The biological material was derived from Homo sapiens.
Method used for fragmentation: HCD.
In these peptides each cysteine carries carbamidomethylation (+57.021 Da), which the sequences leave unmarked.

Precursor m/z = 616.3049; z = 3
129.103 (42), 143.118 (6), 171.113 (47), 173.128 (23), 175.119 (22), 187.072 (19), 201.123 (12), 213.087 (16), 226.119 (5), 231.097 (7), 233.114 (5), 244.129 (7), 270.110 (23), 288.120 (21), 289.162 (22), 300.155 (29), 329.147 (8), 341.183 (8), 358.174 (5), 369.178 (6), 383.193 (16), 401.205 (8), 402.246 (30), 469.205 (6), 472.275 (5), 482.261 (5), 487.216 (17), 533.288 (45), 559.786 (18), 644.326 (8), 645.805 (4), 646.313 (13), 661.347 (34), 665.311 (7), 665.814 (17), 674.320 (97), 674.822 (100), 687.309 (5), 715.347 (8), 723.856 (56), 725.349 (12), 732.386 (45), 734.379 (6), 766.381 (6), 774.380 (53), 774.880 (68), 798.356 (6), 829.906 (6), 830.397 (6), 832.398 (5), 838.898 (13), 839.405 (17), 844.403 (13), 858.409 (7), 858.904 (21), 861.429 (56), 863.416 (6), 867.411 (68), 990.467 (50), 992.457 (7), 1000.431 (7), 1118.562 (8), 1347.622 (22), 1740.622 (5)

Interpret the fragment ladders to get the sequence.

Taking the precursor at m/z 616.3049 with its charge of 3+, we get a neutral mass of 1845.893 Da.

y ladder as read from the C-terminus, with water plus a proton (19.018) as the base:
y1 175.119: +156.101 = R
y2 289.162: +114.043 = N
y3 402.246: +113.084 = L/I
y4 533.288: +131.042 = M
y5 661.347: +128.059 = Q
y6 732.386: +71.039 = A
y7 861.429: +129.043 = E
y8 990.467: +129.038 = E
y9 1118.562: +128.095 = K
y? 1347.622: +229.060 = tentatively D + N, order unknown
MH+ exceeds the last y ion by 499.28, corresponding to a gap, left open

b series, N-terminal end first, starting from the mass of a proton (1.007):
b2 171.113: +170.106 = tentatively A + V, or G + L/I, order unknown
b3 300.155: +129.042 = E
b4 401.205: +101.050 = T

Across the two ladders, b 401.205 to the complement of y 1347.622: 99.08 = V

Putting the steps together: <gap 170.106>ETV<gap 229.060>KEEAQMLNR. This is not a full sequence. Mass does not tell L from I, so L stands for either.

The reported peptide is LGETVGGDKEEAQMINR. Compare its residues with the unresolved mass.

- LG: calculated 170.106, observed 170.106
- GGD: calculated 229.070, observed 229.060
Whole peptide: calculated 1845.889 Da, measured 1845.893.

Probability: 0.99
Fragment assignments:
- 175.12: y1
- 289.16: y2
- 402.25: y3
- 533.29: y4
- 661.35: y5
- 732.39: y6
- 861.43: y7
- 990.47: y8
- 1118.56: y9
- 559.79: y9(2+)
- 645.81: y11(2+)
- 1347.62: y12
- 674.32: y12(2+)
- 723.86: y13(2+)
- 774.38: y14(2+)
- 838.90: y15(2+)
- 867.41: y16(2+)
- 171.11: b2
- 300.16: b3
- 401.21: b4
- 644.33: y5-NH3
- 844.40: y7-NH3
- 665.31: y12-H2O(2+)
- 665.81: y12-NH3(2+)
- 830.40: y15-NH3(2+)
- 858.41: y16-H2O(2+)
- 858.90: y16-NH3(2+)
- 383.19: b4-H2O
- 482.26: b5-H2O
- 143.12: a2
- 173.13: internal-TV-CO
- 187.07: internal-GE
- 201.12: internal-TV
- 213.09: internal-ET-H2O
- 231.10: internal-ET
- 244.13: internal-DK
- 270.11: internal-GET-H2O
- 288.12: internal-GET
- 329.15: internal-EAQ
- 358.17: internal-GGDK
- 674.82: y12(2+) isotope
- 774.88: y14(2+) isotope
- 839.41: y15(2+) isotope